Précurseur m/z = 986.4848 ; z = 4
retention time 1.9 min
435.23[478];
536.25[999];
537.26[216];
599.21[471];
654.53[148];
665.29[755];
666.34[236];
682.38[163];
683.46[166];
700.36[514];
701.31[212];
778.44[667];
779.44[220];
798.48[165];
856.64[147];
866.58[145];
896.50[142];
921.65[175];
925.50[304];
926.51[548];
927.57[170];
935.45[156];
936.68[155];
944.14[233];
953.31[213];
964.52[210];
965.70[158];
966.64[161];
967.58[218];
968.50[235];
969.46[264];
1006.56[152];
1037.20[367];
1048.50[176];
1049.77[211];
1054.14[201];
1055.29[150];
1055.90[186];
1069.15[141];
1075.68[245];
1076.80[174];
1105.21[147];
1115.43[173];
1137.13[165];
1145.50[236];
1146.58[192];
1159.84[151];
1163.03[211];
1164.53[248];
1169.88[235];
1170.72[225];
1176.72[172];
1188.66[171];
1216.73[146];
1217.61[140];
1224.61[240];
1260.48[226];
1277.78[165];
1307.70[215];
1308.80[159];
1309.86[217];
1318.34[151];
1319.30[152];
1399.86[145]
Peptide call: VC(cam)PIETPEGPNIGLINSLSVYAQTNEYGFLETPYR as its M+1 isotope (confidence 85%) or none of these (confidence 15%)
PTMs: carbamidomethylation on C2 | Elemental formula: C177H269N43O57S | Calculated monoisotopic mass: 3940.9193 Da | Matched intensity: 56% | Bond coverage: 15 of 34 | Neutral mass: 3941.910 Da (M+1 peak) | Stretches of unproven order: V1-E5, P7-E8, G9-I12, G13-I15, N16-S17, S19-A22, Q23-T24, N25-E26, Y27-G28, P33-R35
Matched peaks:
536.25  y4
665.29  y5
778.44  y6
926.51  b8
700.36  b6
435.23  y3
599.21  b5
1037.20  b20-H2O++
925.50  y7
1145.50  y9
666.34  y5 isotope
944.14  b18-H2O++
779.44  y6 isotope
537.26  y4 isotope
1307.70  b12
953.31  b18++
701.31  b6 isotope
1163.03  b22++
964.52  y8-H2O
1146.58  y9 isotope
1176.72  y20++
927.57  b8 isotope
1277.78  b24++
1308.80  b12 isotope
965.70  y8-H2O isotope
1318.34  y23++
896.50  b17++

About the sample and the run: Digested with trypsin. MS/MS acquired on LTQ Orbitrap Velos. MS2 resolution: low (0.5 m/z tolerance).